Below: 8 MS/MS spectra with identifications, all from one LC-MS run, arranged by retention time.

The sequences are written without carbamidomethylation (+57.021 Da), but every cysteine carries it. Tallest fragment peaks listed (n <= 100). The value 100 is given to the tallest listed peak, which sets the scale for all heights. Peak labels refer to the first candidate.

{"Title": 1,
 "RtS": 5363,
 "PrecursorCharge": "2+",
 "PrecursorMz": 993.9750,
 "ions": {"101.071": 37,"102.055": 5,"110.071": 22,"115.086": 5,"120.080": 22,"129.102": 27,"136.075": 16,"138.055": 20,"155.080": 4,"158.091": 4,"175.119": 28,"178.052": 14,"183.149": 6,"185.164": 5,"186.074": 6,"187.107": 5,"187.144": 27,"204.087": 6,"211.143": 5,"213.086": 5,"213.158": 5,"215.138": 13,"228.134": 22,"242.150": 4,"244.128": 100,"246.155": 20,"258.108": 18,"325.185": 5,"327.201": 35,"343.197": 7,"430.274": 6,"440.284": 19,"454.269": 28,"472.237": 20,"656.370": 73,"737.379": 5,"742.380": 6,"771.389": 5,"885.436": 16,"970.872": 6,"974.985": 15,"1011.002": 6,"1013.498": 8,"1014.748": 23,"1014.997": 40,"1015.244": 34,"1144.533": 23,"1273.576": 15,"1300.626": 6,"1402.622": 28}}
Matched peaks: y1 +R at 175.12, y2 +A at 246.16, y4 +AI at 430.27, y6 +PE at 656.37, y7 +D at 771.39, y8 +N at 885.44, y9 +Q at 1013.50, y10 +M at 1144.53, y11 +E at 1273.58, y12 +E at 1402.62, b2 +TL at 215.14, b3 +Q at 343.20, b4 +E at 472.24, y1-17 at 158.09, b3-18 at 325.19, a2 at 187.14, imm. Q at 101.07, imm. E at 102.06
Match: TLQELEEMQNDPEAIAR
Match probability: 0.99

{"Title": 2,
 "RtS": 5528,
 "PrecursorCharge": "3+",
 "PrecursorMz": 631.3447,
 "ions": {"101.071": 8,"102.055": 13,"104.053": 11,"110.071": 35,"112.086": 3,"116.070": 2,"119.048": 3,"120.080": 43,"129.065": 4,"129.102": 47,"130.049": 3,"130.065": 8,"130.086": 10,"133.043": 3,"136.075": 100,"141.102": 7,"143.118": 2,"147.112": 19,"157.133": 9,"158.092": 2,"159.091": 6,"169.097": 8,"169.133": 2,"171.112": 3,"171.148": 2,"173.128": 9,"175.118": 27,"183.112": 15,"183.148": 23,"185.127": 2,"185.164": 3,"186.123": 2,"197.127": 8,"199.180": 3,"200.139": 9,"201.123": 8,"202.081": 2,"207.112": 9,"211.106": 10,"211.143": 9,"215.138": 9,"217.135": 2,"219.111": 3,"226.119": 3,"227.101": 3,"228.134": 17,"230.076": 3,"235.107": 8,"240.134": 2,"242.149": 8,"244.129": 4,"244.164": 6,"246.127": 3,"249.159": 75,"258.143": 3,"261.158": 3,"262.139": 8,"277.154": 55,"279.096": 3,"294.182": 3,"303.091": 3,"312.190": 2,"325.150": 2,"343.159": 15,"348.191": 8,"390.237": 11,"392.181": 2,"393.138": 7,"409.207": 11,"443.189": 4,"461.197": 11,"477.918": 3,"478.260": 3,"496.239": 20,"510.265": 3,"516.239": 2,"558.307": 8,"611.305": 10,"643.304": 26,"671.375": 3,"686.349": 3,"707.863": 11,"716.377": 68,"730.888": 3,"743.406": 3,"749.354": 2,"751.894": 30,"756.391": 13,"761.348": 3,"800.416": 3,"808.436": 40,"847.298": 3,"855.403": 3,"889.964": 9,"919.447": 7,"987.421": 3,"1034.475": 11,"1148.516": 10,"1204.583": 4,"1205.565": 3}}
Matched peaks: y1 +R at 175.12, y8(2+) at 510.27, y10(2+) +TT at 611.31, y12(2+) +PL at 716.38, y13(2+) +A at 751.89, y14(2+) +L at 808.44, y15(2+) +Y at 889.96, b2 +LY at 277.15, b3 +L at 390.24, b11 at 1204.58, y1-17 at 158.09, y4-17 at 558.31, y12-17(2+) at 707.86, a2 at 249.16, int AP-28 at 141.10, int LA-28 at 157.13, int AP at 169.10, int PL-28 at 183.15, int LA at 185.13, int LT-18 at 197.13, int NL-28 at 200.14, int PL at 211.14, int LT at 215.14, int NL at 228.13, int PLT-18 at 294.18, int PLT at 312.19, int YLA at 348.19, imm. R-17 at 112.09, imm. F at 120.08, imm. C(cam) at 133.04, imm. Y at 136.08
Match: LYLAPLTTCGNLPFRR
Match probability: 0.99

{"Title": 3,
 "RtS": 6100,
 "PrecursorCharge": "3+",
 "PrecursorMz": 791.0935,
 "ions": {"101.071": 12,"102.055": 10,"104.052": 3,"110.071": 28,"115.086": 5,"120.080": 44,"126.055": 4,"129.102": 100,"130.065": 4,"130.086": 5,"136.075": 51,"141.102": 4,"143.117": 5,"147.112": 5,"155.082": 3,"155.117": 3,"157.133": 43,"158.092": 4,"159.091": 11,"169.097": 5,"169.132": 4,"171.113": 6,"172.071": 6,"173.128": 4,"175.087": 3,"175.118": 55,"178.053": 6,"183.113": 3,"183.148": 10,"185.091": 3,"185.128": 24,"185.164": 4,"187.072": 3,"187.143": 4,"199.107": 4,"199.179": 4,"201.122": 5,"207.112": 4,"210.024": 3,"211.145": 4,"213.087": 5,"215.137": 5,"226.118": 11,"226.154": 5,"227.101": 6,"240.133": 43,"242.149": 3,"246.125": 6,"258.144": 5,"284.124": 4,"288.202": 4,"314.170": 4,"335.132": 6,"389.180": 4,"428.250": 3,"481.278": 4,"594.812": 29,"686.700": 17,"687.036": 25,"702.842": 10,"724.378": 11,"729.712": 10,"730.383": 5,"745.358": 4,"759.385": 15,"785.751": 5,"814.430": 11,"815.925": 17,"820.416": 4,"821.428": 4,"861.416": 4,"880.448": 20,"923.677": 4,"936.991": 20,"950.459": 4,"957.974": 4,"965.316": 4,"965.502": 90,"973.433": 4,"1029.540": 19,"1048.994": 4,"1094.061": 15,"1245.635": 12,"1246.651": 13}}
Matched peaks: y1 +R at 175.12, y7 at 814.43, y10(2+) +MSR at 594.81, y12(2+) +TD at 702.84, y13(2+) +L at 759.39, y14(2+) +I at 815.93, y15(2+) +E at 880.45, y16(2+) +L at 936.99, y17(2+) +G at 965.50, y18(2+) +K at 1029.54, y18(3+) at 686.70, y19(2+) +E at 1094.06, y19(3+) at 729.71, b2 +AL at 185.13, b3 +E at 314.17, y1-17 at 158.09, b5-18 at 481.28, b7-17 at 724.38, a2 at 157.13, int LEKG at 428.25, imm. Q at 101.07, imm. E at 102.06, imm. M at 104.05, y18(3+) M+1 at 687.04
Match: ALEKGLEILTDMSRPVQLSDR
Match probability: 0.99

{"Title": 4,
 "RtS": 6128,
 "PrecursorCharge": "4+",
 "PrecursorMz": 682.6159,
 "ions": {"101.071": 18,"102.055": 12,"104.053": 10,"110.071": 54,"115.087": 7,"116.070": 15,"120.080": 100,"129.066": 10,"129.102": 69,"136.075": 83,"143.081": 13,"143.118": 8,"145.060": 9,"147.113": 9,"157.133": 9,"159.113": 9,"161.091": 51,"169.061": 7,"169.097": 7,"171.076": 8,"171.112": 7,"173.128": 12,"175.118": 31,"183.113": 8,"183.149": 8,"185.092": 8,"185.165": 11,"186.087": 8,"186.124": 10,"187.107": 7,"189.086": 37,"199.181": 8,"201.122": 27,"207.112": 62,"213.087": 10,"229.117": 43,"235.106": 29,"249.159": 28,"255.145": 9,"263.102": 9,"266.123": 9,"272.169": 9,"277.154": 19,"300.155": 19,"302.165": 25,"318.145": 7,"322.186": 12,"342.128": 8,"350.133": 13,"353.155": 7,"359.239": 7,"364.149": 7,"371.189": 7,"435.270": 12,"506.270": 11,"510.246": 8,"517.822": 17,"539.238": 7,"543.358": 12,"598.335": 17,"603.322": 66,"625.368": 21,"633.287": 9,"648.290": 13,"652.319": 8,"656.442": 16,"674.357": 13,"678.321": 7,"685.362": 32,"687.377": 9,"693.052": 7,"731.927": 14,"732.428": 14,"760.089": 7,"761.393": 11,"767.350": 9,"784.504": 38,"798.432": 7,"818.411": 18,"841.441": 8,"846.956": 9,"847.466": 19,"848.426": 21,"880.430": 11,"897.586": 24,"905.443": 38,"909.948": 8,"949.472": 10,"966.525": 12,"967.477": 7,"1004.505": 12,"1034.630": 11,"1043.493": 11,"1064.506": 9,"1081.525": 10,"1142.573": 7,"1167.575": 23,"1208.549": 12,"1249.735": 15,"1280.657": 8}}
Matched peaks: y1 +R at 175.12, y3 +AL at 359.24, y5 +AL at 543.36, y6 +L at 656.44, y7 +Q at 784.50, y8 +I at 897.59, y9(2+) +H at 517.82, y12 +GSA at 1249.74, y12(2+) at 625.37, y14(2+) +NV at 731.93, y19(3+) at 693.05, b2 +TS at 189.09, y18-17(2+) at 966.53, b2-18 at 171.08, b3-18 at 318.15, b6-18 at 633.29, a2 at 161.09, int SFD at 350.13, int GSAH at 353.16, imm. Q at 101.07, imm. E at 102.06, imm. H at 110.07, imm. F at 120.08, y14(2+) M+1 at 732.43
Match: TSFDSLKQQTENVGSAHIQLALALR
Match probability: 0.90
Likely co-fragmented peptide: SFESTVGQGSDTYSYIFR (3+, m/z 681.98): b2 at 235.11, y2 at 322.19, b3 at 364.15, y3 at 435.27, y4 at 598.34, y5 at 685.36, y6 at 848.43, y7 at 949.47, y8 at 1064.51, y10 at 1208.55

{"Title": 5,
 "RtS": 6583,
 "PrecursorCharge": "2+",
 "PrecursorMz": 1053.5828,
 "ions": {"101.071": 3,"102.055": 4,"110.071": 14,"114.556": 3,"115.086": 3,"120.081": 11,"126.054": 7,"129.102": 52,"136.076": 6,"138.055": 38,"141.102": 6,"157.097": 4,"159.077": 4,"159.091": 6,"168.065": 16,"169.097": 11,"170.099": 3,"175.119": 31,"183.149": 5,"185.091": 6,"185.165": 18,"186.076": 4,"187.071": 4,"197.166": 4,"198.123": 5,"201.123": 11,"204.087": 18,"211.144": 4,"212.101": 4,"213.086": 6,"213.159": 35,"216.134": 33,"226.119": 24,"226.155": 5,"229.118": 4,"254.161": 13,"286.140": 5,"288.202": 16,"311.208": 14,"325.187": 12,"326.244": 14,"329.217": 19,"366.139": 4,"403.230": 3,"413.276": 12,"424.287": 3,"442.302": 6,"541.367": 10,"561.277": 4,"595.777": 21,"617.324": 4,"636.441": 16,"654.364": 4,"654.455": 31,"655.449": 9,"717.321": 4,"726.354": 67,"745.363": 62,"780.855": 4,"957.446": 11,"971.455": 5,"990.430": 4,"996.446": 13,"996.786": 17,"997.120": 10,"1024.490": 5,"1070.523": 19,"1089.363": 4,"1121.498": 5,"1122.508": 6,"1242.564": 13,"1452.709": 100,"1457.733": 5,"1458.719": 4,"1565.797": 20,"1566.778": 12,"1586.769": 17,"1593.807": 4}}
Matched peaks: y1 +R at 175.12, y8 at 971.46, y9 +V at 1070.52, y11 +GD at 1242.56, y13 +PI at 1452.71, y14 +L at 1565.80, b2 +VI at 213.16, b3 +L at 326.24, b4 +S at 413.28, b5 +K at 541.37, b6 +L at 654.46, b6-18 at 636.44, a2 at 185.17, int IGD at 286.14, int LSK-18 at 311.21, int LSK at 329.22, int ILSK at 442.30, imm. Q at 101.07, imm. F at 120.08, imm. Y at 136.08
Match: VILSKLPIGDVATQYFADR
Match probability: 0.99

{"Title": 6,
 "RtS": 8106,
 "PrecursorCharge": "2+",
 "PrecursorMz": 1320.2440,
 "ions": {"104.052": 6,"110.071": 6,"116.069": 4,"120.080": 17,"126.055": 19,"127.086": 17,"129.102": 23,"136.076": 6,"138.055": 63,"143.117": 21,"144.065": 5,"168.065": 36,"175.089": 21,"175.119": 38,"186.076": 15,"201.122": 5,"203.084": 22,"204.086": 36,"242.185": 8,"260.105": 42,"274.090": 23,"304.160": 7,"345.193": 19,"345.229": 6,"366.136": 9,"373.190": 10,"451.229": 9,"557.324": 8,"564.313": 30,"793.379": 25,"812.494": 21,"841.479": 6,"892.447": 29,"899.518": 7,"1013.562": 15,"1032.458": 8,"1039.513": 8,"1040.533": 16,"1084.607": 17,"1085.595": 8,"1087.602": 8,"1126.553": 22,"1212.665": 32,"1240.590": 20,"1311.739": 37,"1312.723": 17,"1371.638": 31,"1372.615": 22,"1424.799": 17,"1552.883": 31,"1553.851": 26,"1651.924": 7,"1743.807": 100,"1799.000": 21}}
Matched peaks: y1 +R at 175.12, y3 +GL at 345.23, y8 at 812.49, y9 +S at 899.52, y10 +N at 1013.56, y11 +A at 1084.61, y12 +Q at 1212.67, y13 +V at 1311.74, y14 +L at 1424.80, y15 +Q at 1552.88, y16 +V at 1651.92, y17 +F at 1799.00, b2 +LK at 242.19, b5 +SID at 557.32, b8 +NGI at 841.48, b10 +FV at 1087.60, imm. F at 120.08
Match: LKSIDNGIFVQLVQANSPASLVGLR
Match probability: 0.99

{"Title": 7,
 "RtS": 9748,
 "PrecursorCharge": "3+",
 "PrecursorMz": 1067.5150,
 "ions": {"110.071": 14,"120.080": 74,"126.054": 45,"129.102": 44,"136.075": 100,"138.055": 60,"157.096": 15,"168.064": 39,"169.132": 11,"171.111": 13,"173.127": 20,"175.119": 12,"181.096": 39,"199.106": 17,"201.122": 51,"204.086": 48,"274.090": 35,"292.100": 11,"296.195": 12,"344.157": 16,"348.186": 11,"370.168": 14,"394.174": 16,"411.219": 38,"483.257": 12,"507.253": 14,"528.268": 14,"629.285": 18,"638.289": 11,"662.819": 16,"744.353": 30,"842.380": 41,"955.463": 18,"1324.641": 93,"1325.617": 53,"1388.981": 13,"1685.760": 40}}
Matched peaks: y3 +CSK at 394.17, y4 +L at 507.25, y5 +M at 638.29, y7 +GF at 842.38, y8 +I at 955.46, y12 at 1324.64, y12(2+) at 662.82, y13(2+) +Y at 744.35, y15 +PT at 1685.76, b2 +SL at 201.12, b3 +F at 348.19, y1-18 at 129.10, a2 at 173.13, int IG at 171.11, int PT-18 at 181.10, int PT at 199.11, int PVV at 296.20, int PSGQ at 370.17, int PVVD at 411.22, imm. F at 120.08, imm. Y at 136.08
Match: SLFPVVDYAYCSIPTYPSGQIGFMLCSK
Match probability: 0.90

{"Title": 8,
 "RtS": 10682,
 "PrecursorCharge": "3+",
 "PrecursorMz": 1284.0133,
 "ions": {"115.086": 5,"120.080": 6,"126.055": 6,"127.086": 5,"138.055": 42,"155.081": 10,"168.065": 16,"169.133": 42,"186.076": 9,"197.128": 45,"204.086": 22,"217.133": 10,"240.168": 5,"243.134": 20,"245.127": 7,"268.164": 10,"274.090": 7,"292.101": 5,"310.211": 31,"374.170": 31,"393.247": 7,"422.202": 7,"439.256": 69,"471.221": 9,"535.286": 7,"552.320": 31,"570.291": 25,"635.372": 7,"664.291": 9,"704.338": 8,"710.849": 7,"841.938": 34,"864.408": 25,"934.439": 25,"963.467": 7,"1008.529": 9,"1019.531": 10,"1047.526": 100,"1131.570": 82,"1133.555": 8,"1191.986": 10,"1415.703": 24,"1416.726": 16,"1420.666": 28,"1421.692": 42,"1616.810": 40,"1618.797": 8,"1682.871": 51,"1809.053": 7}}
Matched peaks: y5 at 664.29, y7 +TV at 864.41, y8 +V at 963.47, y10 +PA at 1131.57, y13 +GNL at 1415.70, y16 +PGI at 1682.87, y16(2+) at 841.94, y19(2+) +LEI at 1019.53, b6 at 704.34, b8 +MV at 934.44, b9 +L at 1047.53, b12 +PFE at 1420.67, b12(2+) at 710.85, b14 +PV at 1616.81, int PG-28 at 127.09, int PG at 155.08, int PV-28 at 169.13, int PV at 197.13, int PF-28 at 217.13, int LE at 243.13, int PF at 245.13, int IPG at 268.16, int VLP at 310.21, int PFE at 374.17, int PVPV at 393.25, int PFEP at 471.22, int PFEPV at 570.29, int PVPVLE at 635.37, imm. F at 120.08
Match: FGIRDDMVLPFEPVPVLEIPGIGNLPAVTVCDELK
Match probability: 0.90

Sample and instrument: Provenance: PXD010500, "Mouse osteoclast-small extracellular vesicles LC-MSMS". The sample comes from Mus musculus. Serial centrifugation of culture supernatant, 100,000 g pellet; NP-40 lysis, DTT/iodoacetamide, two-step trypsin digestion; C18 nanoLC 220 min gradient, Q Exactive data-dependent top15 HCD. The sample: strain: RAW264.7; material: small extracellular vesicles from maturing osteoclasts; treatment: RANKL 100 ng/mL and M-CSF 10 ng/mL; medium: alpha-MEM with 10% FBS; extract: 100,000 g pellet, tryptic digest. Proteolysis was carried out with trypsin. Instrument used: Q Exactive.